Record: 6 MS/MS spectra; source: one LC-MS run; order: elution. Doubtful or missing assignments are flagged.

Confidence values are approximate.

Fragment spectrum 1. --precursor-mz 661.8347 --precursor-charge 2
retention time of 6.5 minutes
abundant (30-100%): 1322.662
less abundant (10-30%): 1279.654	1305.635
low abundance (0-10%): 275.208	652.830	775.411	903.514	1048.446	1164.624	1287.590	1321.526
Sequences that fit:
1) [Carbamyl]-DNFKEELEKK, probability 35%
Peak assignments: y2+ 275.208, prec-H2O++ 652.830, y6+ 775.411, y7+ 903.514, b8+ 1048.446, y9+ 1164.624, prec+ 1322.662

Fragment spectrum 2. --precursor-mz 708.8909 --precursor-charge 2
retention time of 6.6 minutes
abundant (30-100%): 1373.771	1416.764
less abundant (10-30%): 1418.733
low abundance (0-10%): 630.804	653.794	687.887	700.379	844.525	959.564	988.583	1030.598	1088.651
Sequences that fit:
1) GVETADKVLK[Carbamyl]GEK, probability 15%
2) GVETADK[Carbamyl]VLKGEK, probability 15%
Localization is not certain.
Peak assignments for the leading candidate: prec-NH3++ 700.379, y7+ 844.525, y8+ 959.564, y9+ 1030.598, prec+ 1416.764

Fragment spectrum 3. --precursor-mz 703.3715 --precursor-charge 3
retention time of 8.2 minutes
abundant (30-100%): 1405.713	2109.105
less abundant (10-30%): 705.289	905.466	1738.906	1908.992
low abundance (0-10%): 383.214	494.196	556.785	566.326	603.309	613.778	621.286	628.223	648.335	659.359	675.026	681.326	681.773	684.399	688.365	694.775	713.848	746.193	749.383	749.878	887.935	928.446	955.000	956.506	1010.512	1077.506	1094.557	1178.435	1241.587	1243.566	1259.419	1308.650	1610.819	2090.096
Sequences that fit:
1) AQVAQIAGKPS[Formyl]SEVSMIHAR, probability 15%
2) AQVAQIAGKPSS[Formyl]EVSMIHAR, probability 15%
Localization is not certain.
Peak assignments for the leading candidate: y3+ 383.214, b13++ 648.335, y13++ 713.848, y14++ 749.383, y17++ 905.466, y18++ 955.000, y19-NH3++ 1010.512, y11+ 1241.587, y15+ 1610.819, y16+ 1738.906, y18+ 1908.992

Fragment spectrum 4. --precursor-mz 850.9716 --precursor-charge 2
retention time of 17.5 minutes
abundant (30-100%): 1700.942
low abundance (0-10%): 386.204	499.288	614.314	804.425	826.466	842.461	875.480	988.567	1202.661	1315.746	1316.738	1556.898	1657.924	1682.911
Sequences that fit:
1) [Carbamyl]-TQLIDVIAEKAELSK, probability 40%
Peak assignments: b3+ 386.204, b4+ 499.288, b5+ 614.314, b7+ 826.466, prec-NH3++ 842.461, y8+ 875.480, y9+ 988.567, y11+ 1202.661, y12+ 1315.746, y12+ 13C 1316.738, y14+ 1556.898, prec+ 1700.942

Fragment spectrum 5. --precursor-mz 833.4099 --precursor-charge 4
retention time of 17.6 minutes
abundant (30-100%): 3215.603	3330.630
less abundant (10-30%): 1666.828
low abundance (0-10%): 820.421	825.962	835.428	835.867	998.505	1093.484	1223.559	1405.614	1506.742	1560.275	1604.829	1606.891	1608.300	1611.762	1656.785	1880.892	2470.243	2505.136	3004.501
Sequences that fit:
1) DPN[Deamidated]EKRDHMVLLEFVTAAGITHGMDELYK, probability 40%
Peak assignments: y9+ 1093.484, b10+ 1223.559, y14+ 1506.742, y28++ 1608.300, y28+ 3215.603, prec+ 3330.630

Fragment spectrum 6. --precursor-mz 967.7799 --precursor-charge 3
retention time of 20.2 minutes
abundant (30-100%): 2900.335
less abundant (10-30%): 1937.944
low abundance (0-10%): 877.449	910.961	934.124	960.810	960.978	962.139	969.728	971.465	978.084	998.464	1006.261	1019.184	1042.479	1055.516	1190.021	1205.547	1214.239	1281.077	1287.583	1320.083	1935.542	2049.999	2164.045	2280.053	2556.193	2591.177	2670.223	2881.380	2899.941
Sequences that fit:
1) WASEKEMTRFMNLAFQHMADTAER as its M+1 isotope, probability 35%
2) WASEKEMTRFMN[Deamidated]LAFQHMADTAER, probability 15%
Either deamidation, or the instrument picked a heavier isotope.
Peak assignments for the leading candidate: y10+ 1205.547, y16+ 1937.944, y21+ 2556.193, prec+ 2900.335

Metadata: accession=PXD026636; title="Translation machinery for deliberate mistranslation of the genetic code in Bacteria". The sample comes from Escherichia coli. Sample conditions: material: affinity-purified GFP-mCherry reporter protein; extract: trypsin and chymotrypsin digest. The protease used was trypsin. Instrument used: timsTOF Pro.